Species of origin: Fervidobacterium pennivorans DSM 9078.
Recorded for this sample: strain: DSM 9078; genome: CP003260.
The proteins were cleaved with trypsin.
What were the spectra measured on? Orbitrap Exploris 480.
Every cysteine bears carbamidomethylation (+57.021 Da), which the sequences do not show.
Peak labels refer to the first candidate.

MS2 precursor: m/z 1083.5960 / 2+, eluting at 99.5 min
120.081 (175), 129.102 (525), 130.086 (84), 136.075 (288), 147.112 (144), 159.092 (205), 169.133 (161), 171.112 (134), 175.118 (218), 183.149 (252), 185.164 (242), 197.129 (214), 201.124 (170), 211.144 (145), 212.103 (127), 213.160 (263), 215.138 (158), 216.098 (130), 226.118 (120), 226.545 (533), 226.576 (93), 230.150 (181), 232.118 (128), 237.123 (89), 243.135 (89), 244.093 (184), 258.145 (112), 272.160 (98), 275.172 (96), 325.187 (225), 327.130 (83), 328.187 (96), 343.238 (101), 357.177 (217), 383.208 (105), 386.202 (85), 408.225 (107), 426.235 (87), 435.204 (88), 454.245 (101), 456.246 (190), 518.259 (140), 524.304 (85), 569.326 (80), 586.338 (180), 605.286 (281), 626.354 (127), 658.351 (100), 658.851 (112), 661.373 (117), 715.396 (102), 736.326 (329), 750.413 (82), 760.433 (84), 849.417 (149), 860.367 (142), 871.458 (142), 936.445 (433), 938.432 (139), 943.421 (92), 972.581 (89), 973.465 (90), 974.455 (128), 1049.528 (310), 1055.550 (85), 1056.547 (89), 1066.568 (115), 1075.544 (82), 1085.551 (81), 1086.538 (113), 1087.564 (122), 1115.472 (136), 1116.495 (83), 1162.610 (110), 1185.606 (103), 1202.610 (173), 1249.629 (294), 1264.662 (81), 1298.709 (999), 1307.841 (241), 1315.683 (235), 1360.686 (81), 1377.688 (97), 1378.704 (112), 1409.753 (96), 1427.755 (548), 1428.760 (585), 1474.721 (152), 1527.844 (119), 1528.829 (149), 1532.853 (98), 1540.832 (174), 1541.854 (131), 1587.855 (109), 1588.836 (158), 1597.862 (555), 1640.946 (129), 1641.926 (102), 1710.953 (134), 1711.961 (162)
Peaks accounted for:
- 175.118: y1 +R
- 435.204: y3 +ME
- 661.373: y5 +LL
- 760.433: y6 +V
- 972.581: y8 +IV
- 1298.709: y11 +PND
- 1427.755: y12 +E
- 1540.832: y13 +I
- 1597.862: y14 +G
- 1710.953: y15 +L
- 213.160: b2 +VL
- 328.187: b3 +D
- 456.246: b4 +Q
- 569.326: b5 +L
- 626.354: b6 +G
- 1409.753: y12-H2O
- 185.164: a2
- 327.130: int PND
- 357.177: int LDQ
- 1428.760: y12 13C
- 1711.961: y15 13C
Ranked matches:
1. VLDQLGIEPNDIVVLLMER: 99%
Calculated monoisotopic mass: 2165.1766 Da
Intensity explained: 30%
Cleavages seen: 12 of 18
Protein: K+ transport system, NAD-binding component (Ferpe_1953, H9UEQ9)
Position in protein: 57-75
Protein's organism: Fervidobacterium pennivorans
Measured neutral mass: 2165.177 Da
Order not fixed by the main ion series: V1-L2, P9-D11, I12-V13, M17-E18